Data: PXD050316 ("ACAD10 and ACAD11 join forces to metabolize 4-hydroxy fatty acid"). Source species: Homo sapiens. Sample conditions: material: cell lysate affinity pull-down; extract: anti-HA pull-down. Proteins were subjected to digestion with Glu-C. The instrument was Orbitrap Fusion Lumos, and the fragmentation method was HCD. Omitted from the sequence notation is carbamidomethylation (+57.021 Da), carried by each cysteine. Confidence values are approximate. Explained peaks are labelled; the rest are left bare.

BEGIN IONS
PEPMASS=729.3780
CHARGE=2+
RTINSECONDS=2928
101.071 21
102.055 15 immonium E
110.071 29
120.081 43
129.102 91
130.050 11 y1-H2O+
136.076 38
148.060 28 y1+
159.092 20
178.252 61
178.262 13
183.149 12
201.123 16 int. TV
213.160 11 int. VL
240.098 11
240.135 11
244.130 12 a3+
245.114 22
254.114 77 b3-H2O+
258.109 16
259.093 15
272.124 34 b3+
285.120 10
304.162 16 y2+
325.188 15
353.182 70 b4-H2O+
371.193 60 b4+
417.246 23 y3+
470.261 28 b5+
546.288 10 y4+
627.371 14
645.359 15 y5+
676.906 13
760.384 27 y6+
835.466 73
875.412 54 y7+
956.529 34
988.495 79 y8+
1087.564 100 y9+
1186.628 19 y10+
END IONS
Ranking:
1) [+42.0106]-AGTVVLDDVELRE, high, 99%
Chemical formula: C62H104N16O24
Monoisotopic mass: 1456.7409 Da
Error: +0.3 ppm
Share of listed intensity explained: 56%
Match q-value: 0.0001